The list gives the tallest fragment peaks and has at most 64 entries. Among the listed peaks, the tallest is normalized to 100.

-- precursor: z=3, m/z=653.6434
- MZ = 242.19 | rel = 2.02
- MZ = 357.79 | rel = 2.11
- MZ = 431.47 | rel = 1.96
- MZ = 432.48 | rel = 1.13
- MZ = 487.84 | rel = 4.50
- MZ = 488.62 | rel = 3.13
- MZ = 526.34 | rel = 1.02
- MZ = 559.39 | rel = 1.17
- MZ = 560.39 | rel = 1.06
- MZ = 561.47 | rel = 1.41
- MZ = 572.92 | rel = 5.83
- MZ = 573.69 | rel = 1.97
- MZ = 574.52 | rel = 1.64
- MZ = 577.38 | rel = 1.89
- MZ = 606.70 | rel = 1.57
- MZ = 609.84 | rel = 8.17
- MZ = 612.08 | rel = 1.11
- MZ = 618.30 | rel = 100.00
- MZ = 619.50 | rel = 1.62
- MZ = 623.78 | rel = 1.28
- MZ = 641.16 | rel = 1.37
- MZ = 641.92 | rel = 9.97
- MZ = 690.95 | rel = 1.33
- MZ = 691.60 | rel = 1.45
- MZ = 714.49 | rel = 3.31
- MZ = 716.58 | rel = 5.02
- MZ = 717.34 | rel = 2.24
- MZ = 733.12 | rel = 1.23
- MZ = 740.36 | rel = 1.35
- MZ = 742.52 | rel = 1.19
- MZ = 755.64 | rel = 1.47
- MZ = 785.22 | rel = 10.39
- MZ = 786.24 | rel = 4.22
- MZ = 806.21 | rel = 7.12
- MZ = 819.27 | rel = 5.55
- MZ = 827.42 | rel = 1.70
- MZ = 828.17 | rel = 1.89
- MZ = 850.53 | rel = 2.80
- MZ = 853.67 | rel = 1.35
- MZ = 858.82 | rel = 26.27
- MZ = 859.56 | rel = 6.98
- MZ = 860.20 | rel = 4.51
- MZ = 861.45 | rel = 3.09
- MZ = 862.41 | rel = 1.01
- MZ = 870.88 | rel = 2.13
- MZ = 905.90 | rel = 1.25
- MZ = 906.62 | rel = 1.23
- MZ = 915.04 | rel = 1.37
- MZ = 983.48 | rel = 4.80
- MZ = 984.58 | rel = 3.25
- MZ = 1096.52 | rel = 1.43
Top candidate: QQLRDAEEQM[Oxidation]HGMKNK
Certainty: good
Other possibilities: nothing close
Error: -0.7 ppm
Share of listed intensity explained: 2%
From protein: Coiled-coil domain-containing protein 136 (CCDC136, Q96JN2)
Protein positions: 301-316
Protein's organism: Homo sapiens
Precursor neutral mass: 1957.908 Da
Order taken from the database: Q1-M10, H11-K16
Labelled peaks: {"357.79": "y6^2+", "714.49": "y6"}

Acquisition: The sample was sourced from Homo sapiens. Conditions of this sample: strain: HEK293T; material: Flag-immunopurified G6PD from cells; genotype: G6PD site-specific acetyl-lysine K432; extract: in-gel trypsin digest of G6PD band. The sample was digested using trypsin. How were the spectra acquired? On LTQ Orbitrap, using CID. Expect fragment mass errors of up to 0.5 m/z.